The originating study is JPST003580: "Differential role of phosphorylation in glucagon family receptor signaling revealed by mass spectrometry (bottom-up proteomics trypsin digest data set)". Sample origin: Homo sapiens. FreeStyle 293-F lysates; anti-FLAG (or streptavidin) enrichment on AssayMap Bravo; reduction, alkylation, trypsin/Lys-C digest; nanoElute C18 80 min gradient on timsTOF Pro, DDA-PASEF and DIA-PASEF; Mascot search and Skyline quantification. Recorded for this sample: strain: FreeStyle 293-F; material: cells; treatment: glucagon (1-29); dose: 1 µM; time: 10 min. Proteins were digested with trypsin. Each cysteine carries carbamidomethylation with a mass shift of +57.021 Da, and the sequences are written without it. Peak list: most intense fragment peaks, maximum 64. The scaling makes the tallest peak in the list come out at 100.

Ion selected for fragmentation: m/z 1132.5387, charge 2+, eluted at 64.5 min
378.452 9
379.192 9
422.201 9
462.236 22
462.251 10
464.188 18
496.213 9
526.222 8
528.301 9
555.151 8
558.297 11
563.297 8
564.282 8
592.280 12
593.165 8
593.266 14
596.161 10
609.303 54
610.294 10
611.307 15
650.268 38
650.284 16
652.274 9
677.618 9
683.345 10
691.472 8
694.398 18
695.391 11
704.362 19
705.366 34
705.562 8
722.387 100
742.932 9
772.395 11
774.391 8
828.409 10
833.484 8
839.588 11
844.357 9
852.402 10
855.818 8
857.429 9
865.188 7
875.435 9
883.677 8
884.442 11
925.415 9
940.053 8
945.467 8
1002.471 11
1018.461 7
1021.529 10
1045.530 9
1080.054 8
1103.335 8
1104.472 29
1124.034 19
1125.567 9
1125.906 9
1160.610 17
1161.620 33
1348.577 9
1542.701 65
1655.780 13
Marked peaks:
m/z 464.188: y(3)+ +CER
m/z 650.268: y(4)+ +W
m/z 1104.472: y(8)+
m/z 1542.701: y(12)+
m/z 1655.780: y(13)+ +L
m/z 828.409: y(13)++
m/z 1002.471: y(16)++ +NSF
m/z 462.236: b(4)+
m/z 609.303: b(5)+ +F
m/z 722.387: b(6)+ +L
m/z 1160.610: b(10)+
m/z 592.280: b(5)-NH3+
m/z 705.366: b(6)-NH3+
m/z 1124.034: prec-NH3++
Leading candidate: IFNSFLPVNQPEEVWCER
P(correct): 0.90
Next best: none
Formula: C103H150N26O30S | Theoretical neutral mass: 2263.0732 Da | Intensity explained: 46% | Cleavages seen: 7 of 17 | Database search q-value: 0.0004 | Measured neutral mass: 2263.063 Da | Cleavage: one end was not made by the enzyme